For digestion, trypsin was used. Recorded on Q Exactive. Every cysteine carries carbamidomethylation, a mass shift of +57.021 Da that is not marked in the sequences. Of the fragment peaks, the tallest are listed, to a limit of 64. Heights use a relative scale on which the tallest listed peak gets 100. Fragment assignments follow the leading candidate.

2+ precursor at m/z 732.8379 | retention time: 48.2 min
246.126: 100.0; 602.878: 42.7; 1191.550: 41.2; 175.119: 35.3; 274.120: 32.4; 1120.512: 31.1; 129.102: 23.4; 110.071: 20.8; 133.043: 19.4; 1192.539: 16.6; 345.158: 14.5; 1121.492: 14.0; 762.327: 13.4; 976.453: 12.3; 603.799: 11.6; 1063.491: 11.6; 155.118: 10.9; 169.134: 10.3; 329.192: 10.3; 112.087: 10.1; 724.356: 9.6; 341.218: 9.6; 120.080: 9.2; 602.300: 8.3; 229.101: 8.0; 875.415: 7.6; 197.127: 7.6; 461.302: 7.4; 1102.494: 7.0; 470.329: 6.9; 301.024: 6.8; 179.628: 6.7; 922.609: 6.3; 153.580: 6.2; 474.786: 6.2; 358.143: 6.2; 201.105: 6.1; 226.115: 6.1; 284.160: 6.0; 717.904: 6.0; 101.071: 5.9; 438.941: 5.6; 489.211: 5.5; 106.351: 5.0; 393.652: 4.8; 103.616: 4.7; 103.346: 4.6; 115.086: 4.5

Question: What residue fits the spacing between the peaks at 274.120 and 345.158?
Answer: The interval measures 71.038 and matches alanine (A), residue mass 71.037.

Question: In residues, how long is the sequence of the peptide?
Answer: Number of residues: 13.

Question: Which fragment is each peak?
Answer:
| m/z | ion |
|---|---|
| 246.126 | a2 |
| 1191.550 | y11 |
| 175.119 | y1 |
| 274.120 | b2 |
| 1120.512 | y10 |
| 133.043 | a1 |
| 345.158 | b3 |
| 762.327 | y6 |
| 976.453 | y8 |
| 1063.491 | y9 |
| 329.192 | y3 |
| 112.087 | R-NH3 immonium |
| 602.300 | y5 |
| 875.415 | y7 |
| 1102.494 | y10-H2O |
| 489.211 | b5 |

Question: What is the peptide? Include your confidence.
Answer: CLAGSTICCIGPR (0.99)

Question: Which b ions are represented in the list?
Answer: b2, b3 and b5.

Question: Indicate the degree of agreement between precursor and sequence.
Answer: The calculated m/z comes out at 732.8414, for an error of -4.8 ppm.

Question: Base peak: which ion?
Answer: It is a2 at m/z 246.126: the first 2 residues (CL), charge 1+, minus CO.

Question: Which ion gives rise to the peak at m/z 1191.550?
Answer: The peak at m/z 1191.550 is the ion y11, which here means the last 11 residues (AGSTICCIGPR), charge 1+.